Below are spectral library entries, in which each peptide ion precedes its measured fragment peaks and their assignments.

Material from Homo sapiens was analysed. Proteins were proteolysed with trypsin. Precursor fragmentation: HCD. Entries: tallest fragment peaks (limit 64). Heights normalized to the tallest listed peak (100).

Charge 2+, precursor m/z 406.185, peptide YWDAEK
110.071 4
110.608 2
119.049 7
119.165 2
129.102 15 y1-H2O
130.066 2
130.086 7 y1-NH3
131.155 2
132.081 3
136.076 100 Imm-Y
142.123 3
143.986 2
146.756 2
147.112 19 y1
159.077 3 int DA-CO
159.092 12 Imm-W
170.060 2
175.119 4
181.819 2
187.071 5 int DA
187.087 3
187.144 7
191.081 41
201.088 2 int AE
215.139 4
232.060 11
240.133 3
258.144 12 y2-H2O
276.156 7 y2
302.114 4 int WD
313.023 3
315.543 3
315.586 2
322.155 26 a2
347.194 26 y3
350.145 3 b2
356.127 3
373.151 5 int WDA
393.227 5
434.652 4
462.219 58 y4
533.285 27
534.278 4
597.281 25
615.158 4
634.330 21
644.321 6
648.301 55 y5
698.330 21
How sure: 98%